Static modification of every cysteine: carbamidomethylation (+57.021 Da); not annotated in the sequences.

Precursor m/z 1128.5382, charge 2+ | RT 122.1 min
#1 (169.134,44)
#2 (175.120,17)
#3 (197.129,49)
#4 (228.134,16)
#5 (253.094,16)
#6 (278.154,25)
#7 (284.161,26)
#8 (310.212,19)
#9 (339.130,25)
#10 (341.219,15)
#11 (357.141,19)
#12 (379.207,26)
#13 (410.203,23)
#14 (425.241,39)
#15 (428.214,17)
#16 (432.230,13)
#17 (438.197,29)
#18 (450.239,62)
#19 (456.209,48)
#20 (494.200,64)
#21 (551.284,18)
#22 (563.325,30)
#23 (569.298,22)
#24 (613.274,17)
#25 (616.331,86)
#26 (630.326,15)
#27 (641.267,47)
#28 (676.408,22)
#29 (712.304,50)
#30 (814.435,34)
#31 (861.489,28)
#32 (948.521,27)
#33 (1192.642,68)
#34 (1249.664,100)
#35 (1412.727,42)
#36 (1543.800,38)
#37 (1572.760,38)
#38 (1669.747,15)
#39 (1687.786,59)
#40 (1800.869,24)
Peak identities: y2 (278.154), y4 (450.239), y5 (563.325), y6 (676.408), y8 (861.489), y9 (948.521), y11 (1192.642), y12 (1249.664), y13 (1412.727), y14 (1572.760), y15 (1687.786), y16 (1800.869), b4 (357.141), b5 (456.209), b6 (569.298), y4-H2O (432.230), y12-H2O 2+ (616.331), b4-H2O (339.130), b5-H2O (438.197), b6-H2O (551.284), a5 (428.214), internal-PV-CO (169.134), internal-PV (197.129), internal-SPV (284.161), internal-PVI (310.212), internal-PVID (425.241), internal-PFSGQL (630.326)
Peptide call: GDSPVIDCYGPFSGQLIATMK [99%]
Formula: C99H154N24O32S2 | Monoisotopic mass: 2255.0602 Da | Error: +0.7 ppm | Share of listed intensity explained: 73% | Bonds covered: 13 of 20 | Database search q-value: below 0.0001 | Protein: Elongation factor-like GTPase 1 (Efl1, Q8C0D5) | Species: Mus musculus | Precursor neutral mass: 2255.062 Da | Stretches of unproven order: G1-P4, P11-F12, G14-Q15, A18-T19, M20-K21

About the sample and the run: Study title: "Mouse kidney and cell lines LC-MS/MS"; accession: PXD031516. Organism: Mus musculus. Conditions of this sample: genotype: wild type. Digested with trypsin. The peptide ions were fragmented by HCD.